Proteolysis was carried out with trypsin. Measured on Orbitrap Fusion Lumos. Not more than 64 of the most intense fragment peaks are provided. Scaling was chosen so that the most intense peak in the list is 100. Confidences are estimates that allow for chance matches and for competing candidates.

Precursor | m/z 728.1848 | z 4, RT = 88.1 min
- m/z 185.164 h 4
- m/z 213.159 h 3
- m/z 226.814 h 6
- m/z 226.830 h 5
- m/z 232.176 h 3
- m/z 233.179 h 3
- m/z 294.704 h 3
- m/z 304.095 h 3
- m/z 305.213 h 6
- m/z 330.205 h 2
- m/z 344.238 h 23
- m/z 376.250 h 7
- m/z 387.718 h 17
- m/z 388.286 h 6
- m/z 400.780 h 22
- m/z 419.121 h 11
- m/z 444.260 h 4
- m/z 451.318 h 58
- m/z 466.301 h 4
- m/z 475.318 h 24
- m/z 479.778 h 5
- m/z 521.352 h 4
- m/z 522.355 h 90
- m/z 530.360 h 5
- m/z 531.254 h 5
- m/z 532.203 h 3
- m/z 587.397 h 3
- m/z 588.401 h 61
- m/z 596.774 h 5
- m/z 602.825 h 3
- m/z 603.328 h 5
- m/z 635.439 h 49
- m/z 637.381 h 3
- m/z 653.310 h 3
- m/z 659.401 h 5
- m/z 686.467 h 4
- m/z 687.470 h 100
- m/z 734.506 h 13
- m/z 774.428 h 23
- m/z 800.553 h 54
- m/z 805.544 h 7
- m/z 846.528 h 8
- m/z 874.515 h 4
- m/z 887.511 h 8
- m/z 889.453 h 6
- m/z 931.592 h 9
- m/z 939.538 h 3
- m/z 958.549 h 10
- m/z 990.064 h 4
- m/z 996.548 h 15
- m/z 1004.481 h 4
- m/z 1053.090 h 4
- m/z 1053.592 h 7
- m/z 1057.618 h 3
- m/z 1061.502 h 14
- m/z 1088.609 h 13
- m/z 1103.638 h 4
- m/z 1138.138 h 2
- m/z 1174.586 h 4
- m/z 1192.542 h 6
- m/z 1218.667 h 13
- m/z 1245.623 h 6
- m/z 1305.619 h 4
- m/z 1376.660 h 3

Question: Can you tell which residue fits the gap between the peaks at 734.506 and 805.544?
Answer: A residue mass of 71.037, that of alanine (A), matches the observed gap of 71.038.

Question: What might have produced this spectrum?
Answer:
- [TMTpro]-AVIVIMGDDPK[TMTpro]EDLAVLAK[TMTpro] 99%

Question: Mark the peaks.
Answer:
| m/z | ion |
|---|---|
| 185.16 | int VI-CO |
| 213.16 | int VI |
| 304.10 | int MGD |
| 305.21 | tag ion |
| 376.25 | b1 |
| 419.12 | int MGDD |
| 451.32 | y1 |
| 475.32 | b2 |
| 522.36 | y2 |
| 530.36 | int PK[TMTpro] |
| 588.40 | b3 |
| 635.44 | y3 |
| 659.40 | int PK[TMTpro]E |
| 687.47 | b4 |
| 734.51 | y4 |
| 774.43 | int DPK[TMTpro]E |
| 800.55 | b5 |
| 805.54 | y5 |
| 846.53 | y10++ |
| 874.52 | b11++ |
| 887.51 | int PK[TMTpro]EDL |
| 931.59 | b6 |
| 958.55 | int PK[TMTpro]EDLA |
| 990.06 | y13++ |
| 996.55 | b13++ |
| 1053.09 | b14++ |
| 1053.59 | b14++ isotope |
| 1088.61 | b15++ |
| 1103.64 | b8 |
| 1138.14 | b16++ |
| 1218.67 | b9 |

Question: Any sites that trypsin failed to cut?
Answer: Cleavage did not occur after K11; the total is 1.

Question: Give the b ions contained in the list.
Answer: b1, b2, b3, b4, b5, b6, b8, b9, b11, b13, b14, b15 and b16.

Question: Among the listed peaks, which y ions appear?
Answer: y1, y2, y3, y4, y5, y10 and y13.

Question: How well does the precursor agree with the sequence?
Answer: Taking 728.1855 as the calculated m/z, the error equals -1.0 ppm.